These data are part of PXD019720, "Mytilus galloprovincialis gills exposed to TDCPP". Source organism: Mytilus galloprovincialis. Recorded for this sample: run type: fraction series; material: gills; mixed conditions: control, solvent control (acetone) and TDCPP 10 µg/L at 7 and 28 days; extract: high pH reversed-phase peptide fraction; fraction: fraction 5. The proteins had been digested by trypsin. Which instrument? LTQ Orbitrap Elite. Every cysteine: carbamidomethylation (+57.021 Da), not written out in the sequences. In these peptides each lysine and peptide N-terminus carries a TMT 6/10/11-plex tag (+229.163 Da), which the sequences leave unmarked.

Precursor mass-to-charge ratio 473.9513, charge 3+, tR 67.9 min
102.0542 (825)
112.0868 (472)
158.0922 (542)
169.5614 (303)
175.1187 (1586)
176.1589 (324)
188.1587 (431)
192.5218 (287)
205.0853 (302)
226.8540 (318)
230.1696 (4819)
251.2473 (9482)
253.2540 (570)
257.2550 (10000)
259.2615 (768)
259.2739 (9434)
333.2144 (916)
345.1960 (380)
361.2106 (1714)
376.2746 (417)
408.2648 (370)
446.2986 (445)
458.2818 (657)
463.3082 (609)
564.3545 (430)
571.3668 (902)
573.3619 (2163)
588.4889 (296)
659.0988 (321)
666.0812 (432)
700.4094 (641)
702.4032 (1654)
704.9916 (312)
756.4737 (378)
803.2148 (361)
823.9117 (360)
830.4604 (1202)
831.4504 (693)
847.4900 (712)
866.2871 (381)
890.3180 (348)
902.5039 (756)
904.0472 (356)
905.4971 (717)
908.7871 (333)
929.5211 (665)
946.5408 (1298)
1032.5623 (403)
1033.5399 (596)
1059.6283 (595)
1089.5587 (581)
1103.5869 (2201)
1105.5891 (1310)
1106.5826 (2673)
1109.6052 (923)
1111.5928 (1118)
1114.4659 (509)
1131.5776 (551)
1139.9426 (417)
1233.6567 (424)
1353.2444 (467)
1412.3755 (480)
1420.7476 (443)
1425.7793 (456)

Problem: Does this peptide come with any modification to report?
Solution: No modification to report.

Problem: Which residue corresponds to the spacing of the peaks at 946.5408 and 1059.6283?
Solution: It works out to 113.0875, which fits leucine or isoleucine (L/I) (residue mass 113.0841).

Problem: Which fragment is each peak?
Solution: 230.1696 is whole tag | 573.3619 is b3 | 361.2106 is b1 | 702.4032 is b4 | 175.1187 is y1 | 946.5408 is y6 | 830.4604 is y5-17 | 333.2144 is a1 | 102.0542 is imm. E | 847.4900 is y5 | 831.4504 is b5 | 929.5211 is y6-17 | 1059.6283 is y7 | 158.0922 is y1-17 | 112.0868 is imm. R-17 | 446.2986 is a2

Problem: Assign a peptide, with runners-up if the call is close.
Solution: MIVEEGKR
How sure: confident